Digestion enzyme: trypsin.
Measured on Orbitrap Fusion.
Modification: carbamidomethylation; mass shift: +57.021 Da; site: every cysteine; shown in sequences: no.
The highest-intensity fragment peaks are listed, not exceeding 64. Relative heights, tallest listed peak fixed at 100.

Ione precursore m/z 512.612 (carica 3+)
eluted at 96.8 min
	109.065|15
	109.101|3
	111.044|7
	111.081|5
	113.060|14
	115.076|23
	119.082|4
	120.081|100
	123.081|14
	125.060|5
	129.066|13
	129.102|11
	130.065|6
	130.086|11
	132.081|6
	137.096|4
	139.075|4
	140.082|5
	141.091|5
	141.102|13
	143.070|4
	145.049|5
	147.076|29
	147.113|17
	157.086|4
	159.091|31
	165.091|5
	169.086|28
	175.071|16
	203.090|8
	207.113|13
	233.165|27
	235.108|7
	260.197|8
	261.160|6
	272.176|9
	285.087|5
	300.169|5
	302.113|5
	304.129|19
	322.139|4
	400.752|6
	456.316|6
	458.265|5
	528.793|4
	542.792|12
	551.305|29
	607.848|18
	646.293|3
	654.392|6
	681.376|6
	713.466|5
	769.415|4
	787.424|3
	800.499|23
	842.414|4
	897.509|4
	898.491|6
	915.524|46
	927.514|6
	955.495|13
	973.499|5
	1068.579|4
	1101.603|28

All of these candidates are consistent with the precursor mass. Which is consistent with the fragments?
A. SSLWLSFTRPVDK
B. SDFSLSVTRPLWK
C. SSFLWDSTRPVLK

C, that is, SSFLWDSTRPVLK.

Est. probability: 99%
Ions assigned: 120.08 F immonium, 129.10 y1-H2O, 130.09 y1-NH3, 147.08 a2, 147.11 y1, 159.09 W immonium, 175.07 b2, 207.11 SF-CO internal, 233.17 FL-CO internal, 235.11 SF internal, 260.20 y2, 261.16 FL internal, 272.18 LW-CO internal, 300.17 LW internal, 302.11 WD internal, 304.13 b3-H2O, 322.14 b3, 400.75 y7^2+, 456.32 y4, 458.27 y8^2+, 542.79 y9-NH3^2+, 551.31 y9^2+, 607.85 y10^2+, 681.38 y11^2+, 713.47 y6, 800.50 y7, 897.51 y8-H2O, 898.49 y8-NH3, 915.52 y8, 1101.60 y9